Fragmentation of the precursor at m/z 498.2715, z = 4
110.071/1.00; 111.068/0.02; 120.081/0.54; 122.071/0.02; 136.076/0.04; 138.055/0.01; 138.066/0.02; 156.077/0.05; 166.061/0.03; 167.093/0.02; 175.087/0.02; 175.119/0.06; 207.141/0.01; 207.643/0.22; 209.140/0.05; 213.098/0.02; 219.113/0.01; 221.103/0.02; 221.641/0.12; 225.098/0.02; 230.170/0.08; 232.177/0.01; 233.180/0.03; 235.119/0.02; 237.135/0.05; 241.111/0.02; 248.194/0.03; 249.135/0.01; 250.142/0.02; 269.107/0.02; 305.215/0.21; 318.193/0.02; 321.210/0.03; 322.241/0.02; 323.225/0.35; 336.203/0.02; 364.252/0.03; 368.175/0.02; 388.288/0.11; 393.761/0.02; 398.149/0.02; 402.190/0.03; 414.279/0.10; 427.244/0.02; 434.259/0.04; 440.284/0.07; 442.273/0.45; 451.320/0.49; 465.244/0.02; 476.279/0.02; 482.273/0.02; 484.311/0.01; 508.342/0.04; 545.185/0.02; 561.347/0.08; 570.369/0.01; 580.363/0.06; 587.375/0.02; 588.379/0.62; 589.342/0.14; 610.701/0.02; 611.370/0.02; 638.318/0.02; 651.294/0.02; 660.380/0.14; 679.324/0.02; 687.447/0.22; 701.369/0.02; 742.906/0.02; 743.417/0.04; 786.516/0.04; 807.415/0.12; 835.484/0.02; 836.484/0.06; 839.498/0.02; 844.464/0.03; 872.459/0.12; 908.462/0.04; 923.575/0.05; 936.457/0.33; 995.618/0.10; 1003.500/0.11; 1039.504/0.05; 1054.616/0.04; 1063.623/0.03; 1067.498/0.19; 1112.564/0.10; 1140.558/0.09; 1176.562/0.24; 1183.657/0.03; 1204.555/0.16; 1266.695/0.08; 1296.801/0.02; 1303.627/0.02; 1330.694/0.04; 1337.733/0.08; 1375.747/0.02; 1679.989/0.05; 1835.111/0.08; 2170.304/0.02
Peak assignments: 451.320 is y1+ | 588.379 is y2+ | 687.447 is y3+ | 786.516 is y4+ | 393.761 is y4++ | 923.575 is y5+ | 1054.616 is y6+ | 1183.657 is y7+ | 1330.694 is y8+ | 701.369 is y9++ | 442.273 is b1+ | 221.641 is b1++ | 589.342 is b2+ | 660.380 is b3+ | 807.415 is b4+ | 936.457 is b5+ | 1067.498 is b6+ | 1204.555 is b7+ | 402.190 is b7+++ | 1303.627 is b8+ | 570.369 is y2-H2O+ | 1266.695 is y8-CH4SO+ | 1337.733 is y9-CH4SO+ | 743.417 is b4-CH4SO+ | 872.459 is b5-CH4SO+ | 1003.500 is b6-CH4SO+ | 1140.558 is b7-CH4SO+ | 414.279 is a1+ | 561.347 is a2+ | 908.462 is a5+ | 1039.504 is a6+ | 1176.562 is a7+ | 482.273 is prec-CH4SO++++ | 209.140 is internal HV-CO | 219.113 is internal FA | 237.135 is internal HV | 241.111 is internal MH-CO | 269.107 is internal MH | 336.203 is internal HVV | 368.175 is internal MHV | 398.149 is internal EMH | 545.185 is internal M(+15.99)EMH | 110.071 is immonium H | 120.081 is immonium F | 305.215 is tag ion
Candidate peptides:
- (+304.21)-HFAM(+15.99)EMHVVHK(+304.21) (very strong)
Elemental formula: C77[13C]14H142N20[15N]4O21S2 | Precursor error: -0.2 ppm | Bond coverage: 10 of 10 | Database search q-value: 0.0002 | Neutral mass: 1989.057 Da

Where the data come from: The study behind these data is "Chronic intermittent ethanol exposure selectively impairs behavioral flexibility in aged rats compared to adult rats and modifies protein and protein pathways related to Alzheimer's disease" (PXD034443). Source species: Rattus norvegicus. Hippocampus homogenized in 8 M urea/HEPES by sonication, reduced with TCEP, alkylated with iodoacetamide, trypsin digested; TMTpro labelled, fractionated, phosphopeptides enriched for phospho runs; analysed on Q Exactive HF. The sample: material: hippocampus; time: young adult (8 weeks old at start); tmt mix: ethanol gavage and water gavage rats; fraction: 6. Protease for the digest: trypsin. Acquisition was done on Q Exactive HF.